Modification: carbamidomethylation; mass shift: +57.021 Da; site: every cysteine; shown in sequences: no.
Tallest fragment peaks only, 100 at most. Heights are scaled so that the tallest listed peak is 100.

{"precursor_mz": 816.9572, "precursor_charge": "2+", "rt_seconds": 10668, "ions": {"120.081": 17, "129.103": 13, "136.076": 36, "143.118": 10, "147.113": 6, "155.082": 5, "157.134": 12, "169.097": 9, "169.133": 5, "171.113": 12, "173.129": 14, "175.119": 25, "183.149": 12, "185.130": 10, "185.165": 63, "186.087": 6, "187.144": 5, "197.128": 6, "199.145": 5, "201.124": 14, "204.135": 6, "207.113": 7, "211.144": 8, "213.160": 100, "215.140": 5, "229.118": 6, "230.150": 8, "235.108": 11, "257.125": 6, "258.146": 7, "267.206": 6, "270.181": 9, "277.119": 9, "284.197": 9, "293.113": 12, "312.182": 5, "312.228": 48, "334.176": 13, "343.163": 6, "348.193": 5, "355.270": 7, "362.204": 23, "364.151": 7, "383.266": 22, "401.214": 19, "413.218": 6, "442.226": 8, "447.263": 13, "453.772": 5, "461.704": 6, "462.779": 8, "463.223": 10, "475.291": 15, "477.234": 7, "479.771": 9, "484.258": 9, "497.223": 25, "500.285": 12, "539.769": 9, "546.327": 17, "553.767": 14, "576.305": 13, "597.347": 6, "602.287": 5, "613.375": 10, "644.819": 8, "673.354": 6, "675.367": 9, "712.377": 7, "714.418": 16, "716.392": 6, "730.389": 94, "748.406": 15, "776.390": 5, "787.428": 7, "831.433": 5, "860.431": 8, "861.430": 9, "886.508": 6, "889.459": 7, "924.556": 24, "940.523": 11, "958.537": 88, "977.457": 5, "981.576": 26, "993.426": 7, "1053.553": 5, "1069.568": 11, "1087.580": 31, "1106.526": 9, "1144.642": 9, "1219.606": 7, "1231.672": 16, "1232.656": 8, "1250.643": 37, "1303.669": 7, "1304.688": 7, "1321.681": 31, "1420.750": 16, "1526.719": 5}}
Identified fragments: y1 at 147.113 | y2 at 204.135 | y4 at 362.204 | y5 at 475.291 | y7 at 748.406 | y9 at 958.537 | y9²⁺ at 479.771 | y11 at 1250.643 | y12 at 1321.681 | y13 at 1420.750 | b2 at 213.160 | b3 at 312.228 | b4 at 383.266 | b5 at 546.327 | b6 at 675.367 | b9 at 1087.580 | y1-H2O at 129.103 | y7-H2O at 730.389 | y9-H2O at 940.523 | y12-H2O at 1303.669 | b9-H2O at 1069.568 | a2 at 185.165 | a4 at 355.270 | internal-VA-CO at 143.118 | internal-AI-CO at 157.134 | internal-VA at 171.113 | internal-PI-CO at 183.149 | internal-AI at 185.130 | internal-VV at 199.145 | internal-AY-CO at 207.113 | internal-PI at 211.144 | internal-AY at 235.108 | internal-VVA at 270.181 | internal-YE at 293.113 | internal-VAY at 334.176 | internal-AYE at 364.151 | internal-PIW(ox) at 413.218 | internal-PIW(ox)A at 484.258 | internal-IW(ox)AI at 500.285 | immonium Y at 136.076
Assignment: LVVAYEPIW(ox)AIGTGK
ID confidence: 0.75
Neutral mass: 1631.900 Da

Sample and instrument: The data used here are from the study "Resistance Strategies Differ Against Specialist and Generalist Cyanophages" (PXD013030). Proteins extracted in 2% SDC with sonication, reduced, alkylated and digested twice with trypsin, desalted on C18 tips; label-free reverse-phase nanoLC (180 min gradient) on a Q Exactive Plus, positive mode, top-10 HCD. The sample: organism: Synechococcus; treatment: cyanophage infection. The protease used was trypsin. Method used for fragmentation: HCD.